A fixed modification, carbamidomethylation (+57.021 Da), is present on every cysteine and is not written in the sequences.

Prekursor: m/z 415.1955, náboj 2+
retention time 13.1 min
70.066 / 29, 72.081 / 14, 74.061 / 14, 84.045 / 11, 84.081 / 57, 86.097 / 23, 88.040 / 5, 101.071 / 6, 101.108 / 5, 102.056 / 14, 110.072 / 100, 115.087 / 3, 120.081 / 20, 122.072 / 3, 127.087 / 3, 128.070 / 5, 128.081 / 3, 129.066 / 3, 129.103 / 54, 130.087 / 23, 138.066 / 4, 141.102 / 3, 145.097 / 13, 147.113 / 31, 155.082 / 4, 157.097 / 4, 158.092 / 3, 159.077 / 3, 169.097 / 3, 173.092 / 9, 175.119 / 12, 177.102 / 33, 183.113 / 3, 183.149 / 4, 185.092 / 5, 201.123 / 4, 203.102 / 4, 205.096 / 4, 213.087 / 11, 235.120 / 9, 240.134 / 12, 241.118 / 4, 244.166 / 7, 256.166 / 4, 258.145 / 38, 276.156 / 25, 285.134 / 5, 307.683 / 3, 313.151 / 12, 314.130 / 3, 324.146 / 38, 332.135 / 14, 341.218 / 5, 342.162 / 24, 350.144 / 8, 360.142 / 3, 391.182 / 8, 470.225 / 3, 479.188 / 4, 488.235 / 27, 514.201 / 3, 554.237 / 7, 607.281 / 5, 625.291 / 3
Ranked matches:
1. GFHPDEK: 0.99
PTMs: none
Elemental formula: C37H52N10O12
Explained intensity: 72%
Bonds covered: 5 of 6
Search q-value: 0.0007
Protein: Peptide transporter family 1 (pept-1, Q21219)
Protein positions: 822-828
Organism: Caenorhabditis elegans
Assigned peaks: immonium P at 70.066, immonium E-H2O at 84.045, immonium K-NH3 at 84.081, immonium D at 88.040, immonium K at 101.108, immonium E at 102.056, immonium H at 110.072, immonium F at 120.081, y(1)-H2O+ at 129.103, y(1)-NH3+ at 130.087, y(1)+ at 147.113, a(2)+ at 177.102, int PD-CO at 185.092, b(2)+ at 205.096, int PD at 213.087, int HP at 235.120, y(2)-H2O+ at 258.145, y(2)+ at 276.156, int FH at 285.134, y(5)++ at 313.151, b(3)-H2O+ at 324.146, int HPD at 350.144, y(3)+ at 391.182, y(4)-H2O+ at 470.225, int HPDE at 479.188, y(4)+ at 488.235, b(5)+ at 554.237, y(5)-H2O+ at 607.281, y(5)+ at 625.291

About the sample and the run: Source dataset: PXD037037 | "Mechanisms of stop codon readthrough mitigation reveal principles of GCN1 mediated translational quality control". Species listed for the study: Caenorhabditis elegans and Homo sapiens. Proteins were digested with trypsin. Fragmentation was carried out by HCD, with Q Exactive HF as the instrument.